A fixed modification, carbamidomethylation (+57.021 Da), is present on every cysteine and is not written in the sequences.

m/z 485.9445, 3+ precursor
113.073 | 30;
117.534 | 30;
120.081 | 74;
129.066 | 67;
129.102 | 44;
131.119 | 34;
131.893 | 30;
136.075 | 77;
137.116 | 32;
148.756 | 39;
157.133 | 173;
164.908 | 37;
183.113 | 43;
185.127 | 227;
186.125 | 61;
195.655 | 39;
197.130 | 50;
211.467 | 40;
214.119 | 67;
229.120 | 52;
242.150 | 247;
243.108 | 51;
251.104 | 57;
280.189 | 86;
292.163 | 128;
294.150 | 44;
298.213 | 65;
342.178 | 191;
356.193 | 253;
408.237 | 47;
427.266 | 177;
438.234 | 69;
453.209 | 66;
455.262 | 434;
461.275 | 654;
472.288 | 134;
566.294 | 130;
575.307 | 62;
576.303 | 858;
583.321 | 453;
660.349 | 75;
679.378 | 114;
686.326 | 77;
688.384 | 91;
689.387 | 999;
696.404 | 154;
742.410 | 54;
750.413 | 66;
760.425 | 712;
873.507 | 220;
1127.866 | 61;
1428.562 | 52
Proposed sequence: LQNVQIALDYLR[Label:13C(6)15N(4)] (near certain)
PTMs: a heavy SILAC label on R12
Molecular formula: C59[13C]6H108N14[15N]4O19
Precursor mass error: -0.3 ppm
Share of listed intensity explained: 79%
Backbone bonds with an ion: 10 of 11
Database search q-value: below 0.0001
Source protein: Plectin (PLEC, Q15149)
Protein positions: 237-248
Protein's organism: Homo sapiens
Measured neutral mass: 1454.812 Da
Order not fixed by the main ion series: L1-Q2
Peak annotations:
113.073 | 30 "none";
117.534 | 30 "none";
120.081 | 74 "none";
129.066 | 67 "none";
129.102 | 44 "none";
131.119 | 34 "none";
131.893 | 30 "none";
136.075 | 77 "imm. Y";
137.116 | 32 "none";
148.756 | 39 "none";
157.133 | 173 "none";
164.908 | 37 "none";
183.113 | 43 "none";
185.127 | 227 "y1";
186.125 | 61 "NV-CO internal";
195.655 | 39 "none";
197.130 | 50 "none";
211.467 | 40 "none";
214.119 | 67 "NV internal";
229.120 | 52 "LD internal";
242.150 | 247 "b2";
243.108 | 51 "QN internal";
251.104 | 57 "none";
280.189 | 86 "none";
292.163 | 128 "none";
294.150 | 44 "none";
298.213 | 65 "y2";
342.178 | 191 "QNV internal";
356.193 | 253 "b3";
408.237 | 47 "none";
427.266 | 177 "a4";
438.234 | 69 "b4-NH3";
453.209 | 66 "none";
455.262 | 434 "b4";
461.275 | 654 "y3";
472.288 | 134 "none";
566.294 | 130 "b5-NH3";
575.307 | 62 "none";
576.303 | 858 "y4";
583.321 | 453 "b5";
660.349 | 75 "none";
679.378 | 114 "b6-NH3";
686.326 | 77 "none";
688.384 | 91 "none";
689.387 | 999 "y5";
696.404 | 154 "b6";
742.410 | 54 "y6-H2O";
750.413 | 66 "b7-NH3";
760.425 | 712 "y6";
873.507 | 220 "y7";
1127.866 | 61 "none";
1428.562 | 52 "none"

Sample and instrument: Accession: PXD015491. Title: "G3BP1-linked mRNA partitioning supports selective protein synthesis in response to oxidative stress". The sample is from Homo sapiens. The study asks how the stress granule nucleator G3BP1 partitions mRNAs and proteins under arsenite-induced oxidative stress in prostate cancer PC-3 cells. For proteomics, APEX proximity labelling compared heavy SILAC cells expressing APEX-G3BP1 with light SILAC cells expressing empty APEX vector, with or without arsenite. Biotinylated proteins were pulled down with streptavidin and the light and heavy samples were mixed per run. Experimental condition: strain: PC-3; material: cells; extract: streptavidin pull-down of APEX-biotinylated proteins; silac mix: light empty-vector APEX control and heavy APEX-G3BP1. The sample was digested using trypsin. The mass spectrometer used was Orbitrap Fusion Lumos, with HCD as the fragmentation method.